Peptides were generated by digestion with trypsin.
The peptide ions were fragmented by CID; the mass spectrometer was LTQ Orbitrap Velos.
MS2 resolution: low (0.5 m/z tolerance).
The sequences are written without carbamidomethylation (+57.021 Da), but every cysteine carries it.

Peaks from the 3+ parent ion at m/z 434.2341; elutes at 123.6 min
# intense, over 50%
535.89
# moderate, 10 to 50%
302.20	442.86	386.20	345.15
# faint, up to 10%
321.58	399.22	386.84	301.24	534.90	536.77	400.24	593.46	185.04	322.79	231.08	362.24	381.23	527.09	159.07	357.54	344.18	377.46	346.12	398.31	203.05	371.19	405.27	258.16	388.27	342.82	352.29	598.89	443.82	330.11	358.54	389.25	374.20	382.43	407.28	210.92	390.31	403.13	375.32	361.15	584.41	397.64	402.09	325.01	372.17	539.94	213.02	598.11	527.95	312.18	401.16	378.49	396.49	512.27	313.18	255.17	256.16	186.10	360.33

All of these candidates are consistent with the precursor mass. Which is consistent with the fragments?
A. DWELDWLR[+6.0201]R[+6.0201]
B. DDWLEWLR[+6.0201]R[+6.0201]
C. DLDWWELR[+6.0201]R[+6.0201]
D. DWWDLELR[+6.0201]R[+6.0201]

Best fit: B
Matched b and y ions by option: 4 for A, 7 for B, 5 for C and 4 for D.

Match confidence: 99%
Matched peaks: 386.20: y5^2 | 442.86: y6^2 | 535.89: y7^2 | 593.46: y8^2 | 231.08: b2 | 399.22: b3-18 | 203.05: a2 | 321.58: y4^2 or b5-18^2 | 159.07: W immonium